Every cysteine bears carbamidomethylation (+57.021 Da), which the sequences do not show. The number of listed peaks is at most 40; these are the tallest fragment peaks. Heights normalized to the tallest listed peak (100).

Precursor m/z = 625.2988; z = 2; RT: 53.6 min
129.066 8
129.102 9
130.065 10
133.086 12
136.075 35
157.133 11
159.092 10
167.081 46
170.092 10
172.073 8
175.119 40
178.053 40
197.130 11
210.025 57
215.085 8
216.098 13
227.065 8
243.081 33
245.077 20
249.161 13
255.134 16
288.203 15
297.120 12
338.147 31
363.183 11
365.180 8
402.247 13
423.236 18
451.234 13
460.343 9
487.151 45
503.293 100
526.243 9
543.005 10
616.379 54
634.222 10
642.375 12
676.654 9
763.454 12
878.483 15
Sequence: [Gln->pyro-Glu]-QMEDFLTNLR (99%)
Cleavages seen: 8 of 9; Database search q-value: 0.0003; From protein: ATP synthase subunit d, mitochondrial (DDB_G0277213, Q86K89); Position in protein: 177-186; Species: Dictyostelium discoideum; Stretches of unproven order: Q1-M2
Matched peaks: 175.12 y1 | 288.20 y2 | 402.25 y3 | 503.29 y4 | 616.38 y5 | 763.45 y6 | 878.48 y7 | 243.08 b2 | 487.15 b4 | 634.22 b5 | 215.09 a2 | 216.10 int TN | 227.07 int ED-H2O | 245.08 int ED

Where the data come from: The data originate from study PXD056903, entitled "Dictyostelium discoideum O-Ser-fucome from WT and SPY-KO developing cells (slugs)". The biological source of the sample is Dictyostelium discoideum. Experimental condition: strain: AX3; genotype: wild type; treatment: immunoprecipitation with anti-O-Ser-fucose antibody; extract: anti-FOS immunoprecipitate. The proteins were cleaved with trypsin. The instrument in this experiment was Q Exactive Plus; ions were fragmented by HCD.